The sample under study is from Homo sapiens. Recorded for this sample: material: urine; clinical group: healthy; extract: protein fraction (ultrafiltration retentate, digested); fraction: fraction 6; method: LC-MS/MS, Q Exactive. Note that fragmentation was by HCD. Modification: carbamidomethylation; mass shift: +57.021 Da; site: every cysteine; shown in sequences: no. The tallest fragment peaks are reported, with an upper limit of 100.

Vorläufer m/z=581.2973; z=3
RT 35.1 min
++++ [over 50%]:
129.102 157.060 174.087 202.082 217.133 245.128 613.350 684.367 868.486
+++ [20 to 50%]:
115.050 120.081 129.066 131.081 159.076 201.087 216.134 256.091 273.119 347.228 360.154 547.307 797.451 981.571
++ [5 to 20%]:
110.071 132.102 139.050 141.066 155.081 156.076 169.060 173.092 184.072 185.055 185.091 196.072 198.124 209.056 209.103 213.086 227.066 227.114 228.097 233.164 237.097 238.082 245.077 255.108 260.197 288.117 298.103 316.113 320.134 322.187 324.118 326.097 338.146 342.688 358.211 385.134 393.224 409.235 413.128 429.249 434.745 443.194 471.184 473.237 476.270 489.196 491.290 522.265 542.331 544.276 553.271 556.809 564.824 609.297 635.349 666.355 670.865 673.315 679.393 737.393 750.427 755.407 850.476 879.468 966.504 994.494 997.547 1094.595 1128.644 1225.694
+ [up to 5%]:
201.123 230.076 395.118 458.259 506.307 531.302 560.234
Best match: NSAEDPFIAIHAESKL, probability 99%
PTMs: none | Elemental formula: C77H120N20O26 | Intensity explained: 73%
Assignments:
202.082  b2
174.087  a2
245.128  internal PF
868.486  y8
217.133  internal PF-CO
613.350  y11^2+
684.367  y6
120.081  Imm-F
981.571  y9
216.134  internal SK
273.119  b3
360.154  internal DPF
797.451  y7
547.307  y5
131.081  internal SA-CO
256.091  b3-NH3
201.087  internal AE
159.076  internal SA
347.228  y3
110.071  Imm-H
429.249  internal PFIA
184.072  b2-H2O
173.092  internal AE-CO
255.108  b3-H2O
358.211  internal PFI
185.055  b2-NH3
245.077  internal ED
1225.694  y11
316.113  internal AED
850.476  y8-H2O
1128.644  y10
322.187  internal AIH
260.197  y2
491.290  y9^2+
213.086  internal DP
670.865  y12^2+
666.355  y6-H2O
298.103  internal AED-H2O
185.091  internal DP-CO
338.146  internal HAE
209.103  internal HA
132.102  y1
227.066  internal ED-H2O
393.224  internal AIHA
342.688  y6^2+
476.270  y4
679.393  internal PFIAIH
141.066  internal SA-H2O
288.117  internal SAE
434.745  y8^2+
489.196  internal EDPF
320.134  internal HAE-H2O
564.824  y10^2+
542.331  internal PFIAI
198.124  internal SK-H2O
473.237  internal DPFI
385.134  b4-NH3
458.259  y4-H2O